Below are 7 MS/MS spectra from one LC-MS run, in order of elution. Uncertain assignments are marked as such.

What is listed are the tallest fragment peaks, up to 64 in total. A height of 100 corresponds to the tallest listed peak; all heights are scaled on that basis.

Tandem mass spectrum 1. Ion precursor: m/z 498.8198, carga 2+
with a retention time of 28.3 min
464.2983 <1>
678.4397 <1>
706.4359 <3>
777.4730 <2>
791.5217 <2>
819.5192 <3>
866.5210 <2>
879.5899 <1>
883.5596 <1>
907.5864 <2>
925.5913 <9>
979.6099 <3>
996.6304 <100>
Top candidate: LPRRSLLAA
P(correct): 0.90
Matched peaks: 706.4359 = b6-NH3; 819.5192 = b7-NH3; 866.5210 = y8-NH3; 879.5899 = a8; 883.5596 = y8; 907.5864 = b8; 996.6304 = precursor

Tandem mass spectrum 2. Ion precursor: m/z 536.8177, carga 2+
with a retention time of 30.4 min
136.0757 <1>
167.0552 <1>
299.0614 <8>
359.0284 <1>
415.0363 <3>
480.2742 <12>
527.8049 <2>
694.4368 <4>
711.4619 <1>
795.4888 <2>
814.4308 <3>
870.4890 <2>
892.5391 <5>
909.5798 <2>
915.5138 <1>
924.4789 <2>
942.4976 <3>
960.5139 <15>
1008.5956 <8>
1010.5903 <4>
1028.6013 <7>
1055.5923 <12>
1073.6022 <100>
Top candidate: YPTPRVRAL
P(correct): 0.90
Matched peaks: 136.0757 = immonium Y; 527.8049 = precursor-H2O++; 694.4368 = y6-NH3; 711.4619 = y6; 795.4888 = y7-NH3; 870.4890 = b7; 892.5391 = y8-NH3; 909.5798 = y8

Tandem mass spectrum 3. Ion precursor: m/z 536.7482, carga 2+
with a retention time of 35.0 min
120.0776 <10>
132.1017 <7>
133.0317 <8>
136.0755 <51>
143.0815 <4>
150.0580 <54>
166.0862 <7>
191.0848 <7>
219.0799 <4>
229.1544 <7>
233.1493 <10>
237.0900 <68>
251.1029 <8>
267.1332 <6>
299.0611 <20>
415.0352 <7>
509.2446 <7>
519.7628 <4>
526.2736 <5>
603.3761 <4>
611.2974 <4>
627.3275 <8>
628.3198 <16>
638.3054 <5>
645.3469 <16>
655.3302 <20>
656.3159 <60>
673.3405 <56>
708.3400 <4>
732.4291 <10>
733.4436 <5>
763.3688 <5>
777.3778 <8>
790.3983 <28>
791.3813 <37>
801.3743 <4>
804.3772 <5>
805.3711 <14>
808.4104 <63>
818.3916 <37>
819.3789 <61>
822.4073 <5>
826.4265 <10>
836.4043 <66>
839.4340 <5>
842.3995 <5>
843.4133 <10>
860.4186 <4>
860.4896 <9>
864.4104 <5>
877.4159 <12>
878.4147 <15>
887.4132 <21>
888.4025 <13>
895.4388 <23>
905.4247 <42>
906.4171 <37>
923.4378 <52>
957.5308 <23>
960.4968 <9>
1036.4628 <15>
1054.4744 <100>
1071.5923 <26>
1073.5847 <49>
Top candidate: QPRGSFYSM
P(correct): 0.99
Matched peaks: 136.0755 = immonium Y; 150.0580 = y1; 219.0799 = y2-H2O; 237.0900 = y2; 251.1029 = internal YS; 509.2446 = b5-NH3; 526.2736 = b5; 645.3469 = a6; 655.3302 = b6-H2O; 656.3159 = b6-NH3; 673.3405 = b6; 808.4104 = a7; 818.3916 = b7-H2O; 819.3789 = b7-NH3; 836.4043 = b7; 895.4388 = a8; 905.4247 = b8-H2O; 906.4171 = b8-NH3; 923.4378 = b8

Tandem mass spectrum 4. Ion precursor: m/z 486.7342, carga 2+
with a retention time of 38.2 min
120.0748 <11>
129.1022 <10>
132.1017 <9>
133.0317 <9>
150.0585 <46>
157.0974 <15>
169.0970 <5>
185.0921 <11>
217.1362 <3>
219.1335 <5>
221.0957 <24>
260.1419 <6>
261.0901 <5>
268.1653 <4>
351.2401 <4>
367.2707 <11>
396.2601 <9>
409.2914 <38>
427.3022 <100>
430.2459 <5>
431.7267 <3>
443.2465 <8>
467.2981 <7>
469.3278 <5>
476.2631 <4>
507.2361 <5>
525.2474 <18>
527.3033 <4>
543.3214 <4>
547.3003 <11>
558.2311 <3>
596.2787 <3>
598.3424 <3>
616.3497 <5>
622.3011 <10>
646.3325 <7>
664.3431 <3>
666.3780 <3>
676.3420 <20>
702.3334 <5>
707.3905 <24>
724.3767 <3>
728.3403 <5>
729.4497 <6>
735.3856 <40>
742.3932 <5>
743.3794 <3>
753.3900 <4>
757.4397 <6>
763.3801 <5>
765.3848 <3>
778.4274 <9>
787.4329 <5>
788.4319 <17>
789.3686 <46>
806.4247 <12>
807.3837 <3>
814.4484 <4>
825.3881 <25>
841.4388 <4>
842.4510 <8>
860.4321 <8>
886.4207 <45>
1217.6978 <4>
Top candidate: FPAVHAAEM
P(correct): 0.90
Matched peaks: 150.0585 = y1; 217.1362 = a2; 261.0901 = y2-H2O; 558.2311 = y5; 728.3403 = y7; 807.3837 = y8-H2O; 825.3881 = y8

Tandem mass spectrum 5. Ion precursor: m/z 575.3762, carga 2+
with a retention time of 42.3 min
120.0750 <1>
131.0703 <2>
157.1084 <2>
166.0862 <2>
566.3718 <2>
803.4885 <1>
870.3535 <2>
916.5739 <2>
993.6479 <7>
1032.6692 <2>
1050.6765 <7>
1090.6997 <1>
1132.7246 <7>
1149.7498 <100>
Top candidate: RPPVTLRLVV
P(correct): 0.60
Matched peaks: 566.3718 = precursor-H2O++; 803.4885 = b7-NH3; 916.5739 = b8-NH3; 993.6479 = y9; 1032.6692 = b9; 1149.7498 = precursor

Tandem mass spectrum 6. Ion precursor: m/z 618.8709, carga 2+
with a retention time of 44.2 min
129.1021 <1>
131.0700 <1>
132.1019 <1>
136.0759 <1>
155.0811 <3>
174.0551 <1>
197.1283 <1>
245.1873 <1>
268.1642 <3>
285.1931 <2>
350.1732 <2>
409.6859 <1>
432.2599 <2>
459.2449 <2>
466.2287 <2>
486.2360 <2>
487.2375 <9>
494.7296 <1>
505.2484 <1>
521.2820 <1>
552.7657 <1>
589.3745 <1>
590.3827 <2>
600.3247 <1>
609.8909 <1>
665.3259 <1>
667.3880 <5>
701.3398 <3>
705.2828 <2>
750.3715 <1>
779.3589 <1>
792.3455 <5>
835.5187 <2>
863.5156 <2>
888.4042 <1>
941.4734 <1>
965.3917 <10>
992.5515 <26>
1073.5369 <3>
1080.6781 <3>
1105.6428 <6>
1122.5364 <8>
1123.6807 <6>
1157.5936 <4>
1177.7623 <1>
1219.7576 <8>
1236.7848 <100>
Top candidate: KPRGLDPVEIL
P(correct): 0.90
Matched peaks: 132.1019 = y1; 245.1873 = y2; 432.2599 = b8++; 667.3880 = b6; 835.5187 = a8; 863.5156 = b8; 992.5515 = b9; 1105.6428 = b10

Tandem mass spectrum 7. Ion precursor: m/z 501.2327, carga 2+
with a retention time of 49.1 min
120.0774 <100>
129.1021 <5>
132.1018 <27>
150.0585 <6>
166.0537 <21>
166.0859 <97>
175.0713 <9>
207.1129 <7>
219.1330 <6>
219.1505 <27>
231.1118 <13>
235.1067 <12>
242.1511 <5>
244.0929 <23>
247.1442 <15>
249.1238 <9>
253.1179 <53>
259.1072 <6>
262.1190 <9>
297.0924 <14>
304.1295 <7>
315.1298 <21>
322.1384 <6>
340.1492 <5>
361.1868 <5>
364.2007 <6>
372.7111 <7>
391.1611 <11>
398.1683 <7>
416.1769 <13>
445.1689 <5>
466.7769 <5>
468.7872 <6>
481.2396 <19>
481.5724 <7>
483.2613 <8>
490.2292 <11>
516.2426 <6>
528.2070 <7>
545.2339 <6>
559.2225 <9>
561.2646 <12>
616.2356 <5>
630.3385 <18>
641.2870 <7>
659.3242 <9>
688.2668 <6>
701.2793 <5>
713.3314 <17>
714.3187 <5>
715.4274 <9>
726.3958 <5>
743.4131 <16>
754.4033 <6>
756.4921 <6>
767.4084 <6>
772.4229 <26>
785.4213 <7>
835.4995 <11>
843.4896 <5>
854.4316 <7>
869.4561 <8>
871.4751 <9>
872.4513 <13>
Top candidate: VFNEATSSF
P(correct): 0.99
Matched peaks: 166.0859 = y1; 219.1505 = a2; 235.1067 = y2-H2O; 247.1442 = b2; 253.1179 = y2; 315.1298 = internal NEA; 322.1384 = y3-H2O; 340.1492 = y3; 361.1868 = b3; 391.1611 = internal FNE; 416.1769 = internal NEAT; 490.2292 = b4; 561.2646 = b5

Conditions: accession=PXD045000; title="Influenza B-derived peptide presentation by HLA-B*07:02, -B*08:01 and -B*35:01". Sample organism: Homo sapiens. Recorded for this sample: strain: C1R.B*07:02; material: B-lymphoblastoid cells; genotype: transfected with HLA-B*07:02; treatment: uninfected; extract: HLA class I peptides immunopurified with W6/32 antibody; fraction: pool 5. No enzymatic digestion preceded the measurement of these peptides. Instrument | Q Exactive.